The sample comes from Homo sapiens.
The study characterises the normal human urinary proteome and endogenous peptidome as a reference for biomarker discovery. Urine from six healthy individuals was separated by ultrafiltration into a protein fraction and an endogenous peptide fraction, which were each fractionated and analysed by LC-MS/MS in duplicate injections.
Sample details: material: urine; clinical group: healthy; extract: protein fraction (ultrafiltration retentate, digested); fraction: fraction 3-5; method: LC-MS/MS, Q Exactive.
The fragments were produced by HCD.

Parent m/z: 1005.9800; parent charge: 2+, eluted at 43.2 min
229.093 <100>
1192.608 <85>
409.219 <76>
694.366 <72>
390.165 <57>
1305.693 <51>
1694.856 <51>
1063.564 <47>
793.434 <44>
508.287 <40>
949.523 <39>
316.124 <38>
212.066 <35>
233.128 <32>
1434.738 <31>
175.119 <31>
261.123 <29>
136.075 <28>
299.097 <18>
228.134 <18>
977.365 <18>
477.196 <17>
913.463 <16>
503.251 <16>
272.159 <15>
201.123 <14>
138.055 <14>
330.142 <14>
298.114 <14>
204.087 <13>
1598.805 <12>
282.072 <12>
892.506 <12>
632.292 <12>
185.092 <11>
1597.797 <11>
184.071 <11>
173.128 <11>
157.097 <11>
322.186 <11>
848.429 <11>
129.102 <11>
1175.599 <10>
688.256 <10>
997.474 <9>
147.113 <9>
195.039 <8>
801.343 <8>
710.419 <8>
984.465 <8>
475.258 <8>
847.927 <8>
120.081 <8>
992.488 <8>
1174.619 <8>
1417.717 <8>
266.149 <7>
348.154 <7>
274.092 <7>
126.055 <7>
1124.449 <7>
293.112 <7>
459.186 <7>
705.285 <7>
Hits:
1. NNSPYEIENGVVWVSFR as its M+1 isotope, 0.90
Modified residues: none
Formula: C91H132N24O28
Calculated monoisotopic mass: 2008.9643 Da
Share of listed intensity explained: 81%
Bonds covered: 15 of 16
Source protein: Fibrinogen alpha chain (FGA, P02671)
Location: 831-847
Taxon: Homo sapiens
Measured neutral mass: 2009.945 Da (M+1 peak)
Residues the ladder does not order: none
Peak identities: 175.119 [y(1)] | 322.186 [y(2)] | 409.219 [y(3)] | 508.287 [y(4)] | 694.366 [y(5)] | 793.434 [y(6)] | 892.506 [y(7)] | 949.523 [y(8)] | 1063.564 [y(9)] | 1192.608 [y(10)] | 1305.693 [y(11)] | 1434.738 [y(12)] | 1597.797 [y(13)] | 1694.856 [y(14)] | 847.927 [y(14)++] | 229.093 [b(2)] | 316.124 [b(3)] | 705.285 [b(6)] | 1417.717 [y(12)-NH3] | 212.066 [b(2)-NH3] | 298.114 [b(3)-H2O] | 299.097 [b(3)-NH3] | 688.256 [b(6)-NH3] | 801.343 [b(7)-NH3] | 129.102 [int. GV-CO] | 157.097 [int. GV] | 185.092 [int. SP] | 233.128 [int. PY-CO] | 261.123 [int. PY] | 293.112 [int. YE] | 330.142 [int. SPY-H2O] | 348.154 [int. SPY] | 390.165 [int. PYE] | 477.196 [int. SPYE] | 503.251 [int. PYEI] | 632.292 [int. PYEIE] | 120.081 [imm. F] | 136.075 [imm. Y] | 848.429 [y(14)++ isotope] | 1598.805 [y(13) isotope]